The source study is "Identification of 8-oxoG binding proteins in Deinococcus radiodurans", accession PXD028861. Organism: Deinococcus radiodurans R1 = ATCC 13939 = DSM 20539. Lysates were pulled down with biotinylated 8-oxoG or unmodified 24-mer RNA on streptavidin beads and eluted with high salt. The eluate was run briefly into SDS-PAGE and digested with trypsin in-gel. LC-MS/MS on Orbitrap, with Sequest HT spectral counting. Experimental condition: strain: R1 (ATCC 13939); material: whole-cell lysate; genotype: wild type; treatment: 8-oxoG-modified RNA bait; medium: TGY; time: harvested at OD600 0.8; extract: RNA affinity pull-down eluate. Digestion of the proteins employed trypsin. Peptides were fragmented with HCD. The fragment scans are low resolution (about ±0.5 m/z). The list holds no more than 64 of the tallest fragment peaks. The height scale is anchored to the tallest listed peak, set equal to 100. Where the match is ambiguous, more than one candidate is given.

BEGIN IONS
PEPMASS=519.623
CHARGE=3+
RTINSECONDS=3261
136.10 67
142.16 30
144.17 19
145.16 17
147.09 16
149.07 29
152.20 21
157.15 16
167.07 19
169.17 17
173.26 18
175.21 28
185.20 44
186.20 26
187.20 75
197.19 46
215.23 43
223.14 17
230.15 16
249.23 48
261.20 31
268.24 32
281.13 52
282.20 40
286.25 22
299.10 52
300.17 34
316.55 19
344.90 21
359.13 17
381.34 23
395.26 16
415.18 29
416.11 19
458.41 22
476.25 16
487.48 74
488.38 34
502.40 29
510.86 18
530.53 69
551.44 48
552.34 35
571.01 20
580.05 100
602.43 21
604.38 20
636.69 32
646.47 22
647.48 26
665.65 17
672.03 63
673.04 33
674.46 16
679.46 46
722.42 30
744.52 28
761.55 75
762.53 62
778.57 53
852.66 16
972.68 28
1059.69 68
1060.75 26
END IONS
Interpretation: LTALVSGHVQGVGYR
Match confidence: 99%
Formula: C69H113N21O20; Calculated mass: 1555.8471 Da; Cleavages seen: 12 of 14; Neutral mass: 1555.847 Da
Peak identities:
175.21: y(1)
395.26: y(3)
551.44: y(5)
679.46: y(6)
778.57: y(7)
458.41: y(8)(2+)
972.68: y(9)
1059.69: y(10)
530.53: y(10)(2+)
580.05: y(11)(2+)
636.69: y(12)(2+)
672.03: y(13)(2+)
722.42: y(14)(2+)
215.23: b(2)
286.25: b(3)
157.15: y(1)-H2O
571.01: y(11)-H2O(2+)
187.20: a(2)
136.10: Imm-Y
1060.75: y(10)+i